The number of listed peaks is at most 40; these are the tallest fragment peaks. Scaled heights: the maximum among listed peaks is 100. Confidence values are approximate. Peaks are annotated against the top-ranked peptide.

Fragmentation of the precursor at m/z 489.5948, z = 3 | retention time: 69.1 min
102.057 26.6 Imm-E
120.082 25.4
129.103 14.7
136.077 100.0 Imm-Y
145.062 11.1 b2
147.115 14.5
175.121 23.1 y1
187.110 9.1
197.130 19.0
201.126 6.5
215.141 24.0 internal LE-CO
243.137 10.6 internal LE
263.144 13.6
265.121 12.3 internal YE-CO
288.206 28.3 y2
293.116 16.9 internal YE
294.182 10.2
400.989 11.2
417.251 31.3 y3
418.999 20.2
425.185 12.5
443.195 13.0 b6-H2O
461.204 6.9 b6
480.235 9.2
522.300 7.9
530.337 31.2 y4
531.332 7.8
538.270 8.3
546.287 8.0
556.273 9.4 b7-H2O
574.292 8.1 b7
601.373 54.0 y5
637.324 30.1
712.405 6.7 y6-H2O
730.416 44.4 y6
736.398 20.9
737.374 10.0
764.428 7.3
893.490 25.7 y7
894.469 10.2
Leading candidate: SGASTGIYEALELR (confident)
Modifications: none; Formula: C63H103N17O23; Monoisotopic mass: 1465.7413 Da; Explained intensity: 64%; Neutral mass: 1465.763 Da

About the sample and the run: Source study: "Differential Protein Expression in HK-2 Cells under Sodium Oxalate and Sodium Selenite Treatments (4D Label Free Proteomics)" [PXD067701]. Organism: Homo sapiens. The sample: strain: HK-2; material: cells. The proteins underwent trypsin digestion. Data were collected with HCD fragmentation on Q Exactive.